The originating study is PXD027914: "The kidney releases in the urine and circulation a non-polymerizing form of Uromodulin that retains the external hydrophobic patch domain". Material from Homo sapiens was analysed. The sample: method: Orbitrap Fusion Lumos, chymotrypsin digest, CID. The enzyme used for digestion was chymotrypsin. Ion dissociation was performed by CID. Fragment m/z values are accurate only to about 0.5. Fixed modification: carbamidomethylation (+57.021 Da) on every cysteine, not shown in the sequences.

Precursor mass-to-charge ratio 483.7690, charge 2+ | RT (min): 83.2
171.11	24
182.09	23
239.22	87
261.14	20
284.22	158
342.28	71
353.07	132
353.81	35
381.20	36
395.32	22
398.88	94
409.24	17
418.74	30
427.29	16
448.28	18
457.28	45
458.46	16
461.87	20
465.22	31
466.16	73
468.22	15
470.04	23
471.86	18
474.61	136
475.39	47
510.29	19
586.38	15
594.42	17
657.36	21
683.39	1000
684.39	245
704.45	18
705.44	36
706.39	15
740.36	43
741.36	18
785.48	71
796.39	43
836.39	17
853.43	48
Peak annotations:
182.09: y1+ +Y
457.28: y3+ +FK
683.39: y5+ +PE
342.28: y5++
796.39: y6+ +I
398.88: y6++
853.43: y7+ +G
171.11: b2+ +IG
284.22: b3+ +I
381.20: b4+ +P
510.29: b5+ +E
657.36: b6+ +F
785.48: b7+ +K
474.61: parent-H2O++
458.46: y3+ isotope
684.39: y5+ isotope
Peptide call: IGIPEFKY
Chance of being right: 0.99
Modifications: none
Formula: C48H71N9O12
Mass error: +1.3 ppm
Backbone bonds with an ion: 7 of 7
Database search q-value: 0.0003
Precursor neutral mass: 965.523 Da
Residues the ladder does not order: none